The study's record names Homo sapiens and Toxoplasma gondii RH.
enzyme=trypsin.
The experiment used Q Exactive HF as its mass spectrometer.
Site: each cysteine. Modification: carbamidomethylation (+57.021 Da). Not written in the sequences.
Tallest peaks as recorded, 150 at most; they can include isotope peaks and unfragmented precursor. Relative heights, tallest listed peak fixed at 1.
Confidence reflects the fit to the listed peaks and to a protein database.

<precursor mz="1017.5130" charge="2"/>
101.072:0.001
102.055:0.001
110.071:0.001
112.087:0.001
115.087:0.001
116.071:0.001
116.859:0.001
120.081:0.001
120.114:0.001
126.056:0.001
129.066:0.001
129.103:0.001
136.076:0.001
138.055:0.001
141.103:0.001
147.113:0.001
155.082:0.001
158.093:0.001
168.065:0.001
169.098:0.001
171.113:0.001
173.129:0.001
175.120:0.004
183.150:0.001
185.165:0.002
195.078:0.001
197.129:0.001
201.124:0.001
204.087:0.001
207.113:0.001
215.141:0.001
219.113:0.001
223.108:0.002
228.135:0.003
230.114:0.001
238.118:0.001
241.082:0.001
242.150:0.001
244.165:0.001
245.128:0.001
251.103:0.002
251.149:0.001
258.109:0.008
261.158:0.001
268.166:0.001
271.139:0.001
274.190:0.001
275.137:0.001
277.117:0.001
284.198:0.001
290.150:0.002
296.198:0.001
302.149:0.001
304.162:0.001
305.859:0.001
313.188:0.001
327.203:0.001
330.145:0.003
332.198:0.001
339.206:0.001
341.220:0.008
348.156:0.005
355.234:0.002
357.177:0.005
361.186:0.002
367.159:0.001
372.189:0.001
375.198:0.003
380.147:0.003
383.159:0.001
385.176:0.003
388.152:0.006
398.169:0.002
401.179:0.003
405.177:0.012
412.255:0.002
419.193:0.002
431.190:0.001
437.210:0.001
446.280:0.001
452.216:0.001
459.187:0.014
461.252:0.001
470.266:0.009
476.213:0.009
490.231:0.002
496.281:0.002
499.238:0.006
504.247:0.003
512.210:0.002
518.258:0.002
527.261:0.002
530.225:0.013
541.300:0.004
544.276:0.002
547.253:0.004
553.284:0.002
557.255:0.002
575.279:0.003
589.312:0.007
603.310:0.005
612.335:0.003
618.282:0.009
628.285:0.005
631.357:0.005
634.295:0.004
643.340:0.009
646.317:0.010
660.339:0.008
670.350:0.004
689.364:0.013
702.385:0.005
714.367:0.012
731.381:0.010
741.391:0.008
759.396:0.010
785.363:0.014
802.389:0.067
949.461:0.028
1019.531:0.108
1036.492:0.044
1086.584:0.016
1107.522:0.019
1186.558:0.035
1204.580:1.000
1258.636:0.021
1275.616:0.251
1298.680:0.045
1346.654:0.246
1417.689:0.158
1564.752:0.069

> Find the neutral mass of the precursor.
Neutral mass: 2033.011 Da; formula: (m/z − 1.00728) × 2.

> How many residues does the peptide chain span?
19 amino acid residues.

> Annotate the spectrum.
101.072 → imm. Q
102.055 → imm. E
112.087 → imm. R-NH3
120.081 → imm. F
141.103 → internal AP-CO
158.093 → y1-NH3+
169.098 → internal AP
171.113 → internal VA
175.120 → y1+
185.165 → a2+
219.113 → internal FA
228.135 → internal VQ
230.114 → internal QE-CO
245.128 → internal FP
258.109 → internal QE
277.117 → internal EF
290.150 → internal FAA
304.162 → y2+
330.145 → internal EFA-H2O
341.220 → b3+
348.156 → internal EFA
357.177 → internal VQE
361.186 → internal FAAA
375.198 → y3+
405.177 → internal QEF
419.193 → internal EFAA
470.266 → b4+
476.213 → internal QEFA
504.247 → internal VQEF
634.295 → y5+
670.350 → b6-H2O+
741.391 → b7-H2O+
759.396 → b7+
785.363 → y7-NH3+
802.389 → y7+
949.461 → y8+
1036.492 → y9+
1107.522 → y10+
1186.558 → y11-H2O+
1204.580 → y11+
1275.616 → y12+
1346.654 → y13+
1417.689 → y14+
1564.752 → y15+

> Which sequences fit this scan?
LVQEFAAAPASFPACVAER [0.99]

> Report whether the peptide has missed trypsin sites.
No.